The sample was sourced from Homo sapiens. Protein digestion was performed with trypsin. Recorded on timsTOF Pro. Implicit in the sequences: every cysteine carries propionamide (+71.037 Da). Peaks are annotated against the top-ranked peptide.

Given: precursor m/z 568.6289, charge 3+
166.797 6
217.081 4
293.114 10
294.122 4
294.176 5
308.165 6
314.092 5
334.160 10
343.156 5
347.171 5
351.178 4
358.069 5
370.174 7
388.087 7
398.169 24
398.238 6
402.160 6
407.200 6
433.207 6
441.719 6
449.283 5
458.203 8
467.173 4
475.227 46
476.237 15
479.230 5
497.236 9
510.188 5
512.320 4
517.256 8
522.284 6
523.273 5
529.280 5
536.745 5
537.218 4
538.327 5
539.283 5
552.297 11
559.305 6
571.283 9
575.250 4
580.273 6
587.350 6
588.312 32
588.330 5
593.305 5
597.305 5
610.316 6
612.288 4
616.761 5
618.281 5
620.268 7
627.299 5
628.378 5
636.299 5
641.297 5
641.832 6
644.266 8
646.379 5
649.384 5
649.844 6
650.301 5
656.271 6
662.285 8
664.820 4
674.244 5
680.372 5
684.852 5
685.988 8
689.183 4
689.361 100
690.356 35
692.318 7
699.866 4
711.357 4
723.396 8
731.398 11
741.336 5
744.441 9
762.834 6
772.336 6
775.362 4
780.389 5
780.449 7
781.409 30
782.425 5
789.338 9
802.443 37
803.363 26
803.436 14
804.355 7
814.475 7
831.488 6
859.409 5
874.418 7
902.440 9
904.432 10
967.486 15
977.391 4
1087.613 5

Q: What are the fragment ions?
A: b2 at 293.11 | PDGQ internal at 398.17 | GQVI internal at 398.24 | y4-NH3 at 458.20 | y4 at 475.23 | PDGQV internal at 497.24 | y5-NH3 at 571.28 | y5 at 588.31 | b5 at 618.28 | y12(2+) at 649.84 | y6 at 689.36 | a7 at 775.36 | y7 at 802.44 | b7 at 803.36 | b8 at 902.44

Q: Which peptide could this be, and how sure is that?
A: YELPDGQVITIGNER - 0.99

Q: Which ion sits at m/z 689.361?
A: Ion: y6. m/z: 689.361. Corresponds to the last 6 residues (TIGNER), charge 1+.

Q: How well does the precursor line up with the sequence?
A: The mass error is +7.2 ppm, as the calculated m/z is 568.6248.